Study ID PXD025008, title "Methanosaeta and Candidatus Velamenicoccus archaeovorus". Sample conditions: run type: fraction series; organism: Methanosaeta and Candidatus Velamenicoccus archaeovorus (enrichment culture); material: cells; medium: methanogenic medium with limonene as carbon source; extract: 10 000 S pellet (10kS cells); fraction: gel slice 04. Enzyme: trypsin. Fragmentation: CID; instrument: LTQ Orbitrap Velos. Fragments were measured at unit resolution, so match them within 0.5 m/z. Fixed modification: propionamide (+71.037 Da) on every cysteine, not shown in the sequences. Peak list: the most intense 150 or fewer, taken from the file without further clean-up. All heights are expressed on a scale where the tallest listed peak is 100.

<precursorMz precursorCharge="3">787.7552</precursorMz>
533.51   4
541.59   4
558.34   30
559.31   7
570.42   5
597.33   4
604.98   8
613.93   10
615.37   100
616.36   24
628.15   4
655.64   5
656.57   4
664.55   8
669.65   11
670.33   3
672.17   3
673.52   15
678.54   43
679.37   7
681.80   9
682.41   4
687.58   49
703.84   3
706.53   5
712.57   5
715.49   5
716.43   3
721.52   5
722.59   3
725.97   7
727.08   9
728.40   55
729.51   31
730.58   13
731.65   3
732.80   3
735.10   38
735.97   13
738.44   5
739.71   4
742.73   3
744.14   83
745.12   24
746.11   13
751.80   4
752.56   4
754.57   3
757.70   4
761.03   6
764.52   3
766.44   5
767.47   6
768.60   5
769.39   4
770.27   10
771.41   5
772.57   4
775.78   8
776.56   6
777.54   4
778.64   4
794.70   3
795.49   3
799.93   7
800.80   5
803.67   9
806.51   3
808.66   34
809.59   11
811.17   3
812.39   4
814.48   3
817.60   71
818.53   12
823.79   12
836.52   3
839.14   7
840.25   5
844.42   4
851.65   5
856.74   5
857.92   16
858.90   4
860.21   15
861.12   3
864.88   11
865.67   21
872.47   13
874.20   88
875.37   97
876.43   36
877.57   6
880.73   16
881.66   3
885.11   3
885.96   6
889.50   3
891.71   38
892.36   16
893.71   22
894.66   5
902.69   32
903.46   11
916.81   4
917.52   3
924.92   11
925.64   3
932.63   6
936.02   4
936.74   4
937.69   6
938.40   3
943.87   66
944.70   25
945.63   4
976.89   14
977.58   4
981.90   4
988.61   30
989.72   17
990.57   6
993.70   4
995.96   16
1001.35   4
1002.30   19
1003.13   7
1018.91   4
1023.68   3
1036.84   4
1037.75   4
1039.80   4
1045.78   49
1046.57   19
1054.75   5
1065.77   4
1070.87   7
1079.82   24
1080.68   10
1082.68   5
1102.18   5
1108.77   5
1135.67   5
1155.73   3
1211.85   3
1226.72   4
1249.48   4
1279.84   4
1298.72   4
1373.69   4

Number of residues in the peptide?
23 amino acid residues.

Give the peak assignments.
y6+ at 558.34, y6+ M+1 at 559.31, b12-H2O++ at 604.98, b12++ at 613.93, y7+ at 615.37, y7+ M+1 at 616.36, b13-H2O++ at 678.54, b13++ at 687.58, y8+ at 728.40, y8+ M+1 at 729.51, y21+++ or b14-H2O++ at 735.10, b14++ at 744.14, b15-H2O++ at 808.66, b15++ at 817.60, y16++ at 823.79, b8+ at 872.47, b16++ at 874.20, y9+ at 875.37, y9+ M+1 at 876.43, y17++ at 880.73, b17-H2O++ at 893.71, b17++ at 902.69, y10+ at 988.61, y10+ M+1 at 989.72, y19++ at 1002.30, y20++ at 1045.78, b21++ at 1079.82, y11+ at 1135.67, b12+ at 1226.72, b13+ at 1373.69

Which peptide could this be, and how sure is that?
#1 TGLSDQNRPLGSFIFIGPTGVGK (0.99)

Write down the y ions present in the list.
y6, y7, y8, y9, y10, y11, y16, y17, y19 and y20.

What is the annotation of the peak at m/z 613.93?
m/z 613.93 represents b12++, namely the first 12 residues (TGLSDQNRPLGS), charge 2+.

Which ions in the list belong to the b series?
b8, b12, b13, b14, b15, b16, b17 and b21.